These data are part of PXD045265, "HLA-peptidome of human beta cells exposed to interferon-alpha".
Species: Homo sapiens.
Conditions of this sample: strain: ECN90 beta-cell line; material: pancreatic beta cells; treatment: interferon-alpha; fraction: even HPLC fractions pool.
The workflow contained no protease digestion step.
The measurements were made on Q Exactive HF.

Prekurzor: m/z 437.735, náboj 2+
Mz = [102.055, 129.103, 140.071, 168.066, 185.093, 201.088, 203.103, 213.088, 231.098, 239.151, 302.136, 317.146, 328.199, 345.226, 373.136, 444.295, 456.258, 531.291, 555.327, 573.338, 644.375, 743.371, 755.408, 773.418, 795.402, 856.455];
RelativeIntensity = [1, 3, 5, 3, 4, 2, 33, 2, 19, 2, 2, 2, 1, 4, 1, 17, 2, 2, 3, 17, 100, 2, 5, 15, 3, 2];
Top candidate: TEAEVRGL, 99%
Modified residues: none; Theoretical neutral mass: 873.4556 Da; Explained intensity: 90%; Bond coverage: 6 of 7; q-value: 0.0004; Protein match: Serine/threonine-protein phosphatase PP1-beta catalytic subunit (PPP1CB, P62140); Protein's organism: Homo sapiens; Measured neutral mass: 873.455 Da; Residues whose order the peaks leave open: R6-G7
Peak annotations: 644.375 y6 | 203.103 a2 | 231.098 b2 | 444.295 y4 | 573.338 y5 | 773.418 y7 | 755.408 y7-H2O | 345.226 y3 | 555.327 y5-H2O | 456.258 int AEVR | 743.371 b7 | 302.136 b3 | 201.088 int EA | 213.088 b2-H2O | 328.199 y3-NH3 | 102.055 immonium E